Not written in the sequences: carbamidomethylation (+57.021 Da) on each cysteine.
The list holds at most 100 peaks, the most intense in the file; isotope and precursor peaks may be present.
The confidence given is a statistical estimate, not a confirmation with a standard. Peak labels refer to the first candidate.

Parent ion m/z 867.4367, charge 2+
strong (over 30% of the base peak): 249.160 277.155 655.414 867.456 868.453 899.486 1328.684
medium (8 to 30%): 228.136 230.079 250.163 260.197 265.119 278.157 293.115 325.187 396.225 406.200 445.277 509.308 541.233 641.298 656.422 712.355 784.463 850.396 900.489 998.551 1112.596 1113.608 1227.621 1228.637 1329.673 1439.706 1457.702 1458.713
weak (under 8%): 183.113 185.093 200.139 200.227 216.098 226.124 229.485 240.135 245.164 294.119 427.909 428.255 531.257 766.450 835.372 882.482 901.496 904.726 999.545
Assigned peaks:
y2	260.197
y4	445.277
y6	655.414
y7	784.463
y8	899.486
y9	998.551
y10	1112.596
y11	1227.621
y13	1457.702
b2	277.155
b3	406.200
y4-NH3	428.255
y7-H2O	766.450
y13-H2O	1439.706
a2	249.160
internal-LN-CO	200.139
internal-LN	228.136
internal-DN	230.079
internal-YE-CO	265.119
internal-YE	293.115
internal-PLN	325.187
internal-PLNA	396.225
internal-PLNAI	509.308
a2 isotope	250.163
b2 isotope	278.157
internal-YE isotope	294.119
y6 isotope	656.422
y8 isotope	900.489
y8 2nd isotope	901.496
y10 isotope	1113.608
y13 isotope	1458.713
Match: IYETDNVDEPLNAIK, 99%
Mods: none
Calculated mass: 1732.8519 Da
Matched intensity: 64%

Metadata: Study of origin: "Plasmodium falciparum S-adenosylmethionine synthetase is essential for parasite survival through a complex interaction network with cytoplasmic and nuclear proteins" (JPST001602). The protein sample was treated with trypsin for digestion. Fragmentation method: HCD.